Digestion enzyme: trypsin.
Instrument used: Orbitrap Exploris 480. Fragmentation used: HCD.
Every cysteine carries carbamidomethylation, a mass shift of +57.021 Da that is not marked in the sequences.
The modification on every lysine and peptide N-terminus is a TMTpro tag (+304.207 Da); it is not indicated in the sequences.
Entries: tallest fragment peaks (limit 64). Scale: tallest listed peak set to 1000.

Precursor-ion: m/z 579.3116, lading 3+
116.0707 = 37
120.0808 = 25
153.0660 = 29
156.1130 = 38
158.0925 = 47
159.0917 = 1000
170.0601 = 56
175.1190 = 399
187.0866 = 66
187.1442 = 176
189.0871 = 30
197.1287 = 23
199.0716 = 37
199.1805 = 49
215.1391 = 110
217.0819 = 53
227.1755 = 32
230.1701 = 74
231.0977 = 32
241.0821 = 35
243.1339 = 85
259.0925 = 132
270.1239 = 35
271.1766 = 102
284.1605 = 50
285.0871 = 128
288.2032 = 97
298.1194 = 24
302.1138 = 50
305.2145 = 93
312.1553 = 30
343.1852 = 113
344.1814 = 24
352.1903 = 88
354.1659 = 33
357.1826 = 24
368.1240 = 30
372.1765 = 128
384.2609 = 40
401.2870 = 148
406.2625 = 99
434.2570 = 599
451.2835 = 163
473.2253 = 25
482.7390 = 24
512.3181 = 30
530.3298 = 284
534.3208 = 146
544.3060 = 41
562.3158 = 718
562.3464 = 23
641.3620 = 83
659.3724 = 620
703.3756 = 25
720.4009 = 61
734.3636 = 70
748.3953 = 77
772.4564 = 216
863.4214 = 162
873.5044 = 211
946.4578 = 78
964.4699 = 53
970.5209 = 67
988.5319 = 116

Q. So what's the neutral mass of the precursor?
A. Evaluating 3 × (m/z − 1.00728) gives 1734.913 Da.

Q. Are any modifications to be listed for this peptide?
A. No, nothing to report.

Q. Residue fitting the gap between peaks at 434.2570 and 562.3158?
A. Subtraction gives 128.0588, which matches the residue mass of glutamine (Q) (128.0586).

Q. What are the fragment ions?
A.
ion	m/z
y1	175.1190
y2	288.2032
y3	401.2870
y4	530.3298
y5	659.3724
y6	772.4564
y7	873.5044
y8	988.5319
b1	434.2570
b2	562.3158
b3	748.3953
b4	863.4214
b5	964.4699
y1-NH3	158.0925
y2-NH3	271.1766
y3-NH3	384.2609
y4-H2O	512.3181
y5-H2O	641.3620
y8-H2O	970.5209
b2-H2O	544.3060
b5-H2O	946.4578
a1	406.2625
a2	534.3208
a3	720.4009
internal TI-CO	187.1442
internal DT-CO	189.0871
internal TI-H2O	197.1287
internal DT-H2O	199.0716
internal LI-CO	199.1805
internal TI	215.1391
internal DT	217.0819
internal LI	227.1755
internal EE-CO	231.0977
internal EE-H2O	241.0821
internal IE	243.1339
internal EE	259.0925
internal WD	302.1138
internal TIE	344.1814
internal IEE-H2O	354.1659
internal IEE	372.1765
internal TIEE	473.2253
immonium W	159.0917
tag ion	305.2145

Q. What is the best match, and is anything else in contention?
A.
#1 EQWDTIEELIR (prob. 0.99)

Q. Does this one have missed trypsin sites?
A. There are none.

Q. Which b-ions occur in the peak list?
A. b1, b2, b3, b4 and b5.

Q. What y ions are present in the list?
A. y1, y2, y3, y4, y5, y6, y7 and y8.

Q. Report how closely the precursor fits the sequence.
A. Taking 579.3110 as the calculated m/z, the error equals +1.0 ppm.